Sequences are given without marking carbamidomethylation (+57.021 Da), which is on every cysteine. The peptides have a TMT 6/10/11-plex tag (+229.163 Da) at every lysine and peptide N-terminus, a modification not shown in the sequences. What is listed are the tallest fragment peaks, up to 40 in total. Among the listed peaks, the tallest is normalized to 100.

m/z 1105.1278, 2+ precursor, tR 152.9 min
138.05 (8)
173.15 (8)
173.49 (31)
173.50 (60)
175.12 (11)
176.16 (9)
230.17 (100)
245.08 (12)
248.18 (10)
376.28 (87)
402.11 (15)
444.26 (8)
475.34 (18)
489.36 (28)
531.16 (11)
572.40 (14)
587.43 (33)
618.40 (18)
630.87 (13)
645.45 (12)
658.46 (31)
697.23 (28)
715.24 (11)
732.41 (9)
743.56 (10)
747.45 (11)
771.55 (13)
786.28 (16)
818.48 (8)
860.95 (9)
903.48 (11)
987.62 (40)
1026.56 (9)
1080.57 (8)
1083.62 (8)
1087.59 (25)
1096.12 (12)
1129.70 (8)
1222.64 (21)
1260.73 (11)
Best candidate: KAITDAAMMAEELK
Conf.: very strong
Chemical formula: C88[13C]12H172N19[15N]3O28S2
Theoretical neutral mass: 2208.2466 Da
Error: -2.5 ppm
Cleavages seen: 11 of 13
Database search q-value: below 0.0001
Precursor neutral mass: 2208.241 Da
Residues the ladder does not order: T4-D5
Ion assignments:
376.28  y1
489.36  y2
618.40  y3
747.45  y4
818.48  y5
1080.57  y7
1222.64  y9
587.43  b1
658.46  b2
771.55  b3
987.62  b5
1129.70  b7
1260.73  b8
630.87  b8^2
860.95  b12^2
743.56  a3
1096.12  precursor-H2O^2
230.17  tag ion

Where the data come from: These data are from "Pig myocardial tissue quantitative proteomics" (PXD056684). The biological source of the sample is Sus scrofa domesticus. Sample conditions: strain: Large White; material: myocardial tissue. Digest: trypsin. Precursors were fragmented using HCD; instrument: Orbitrap Fusion.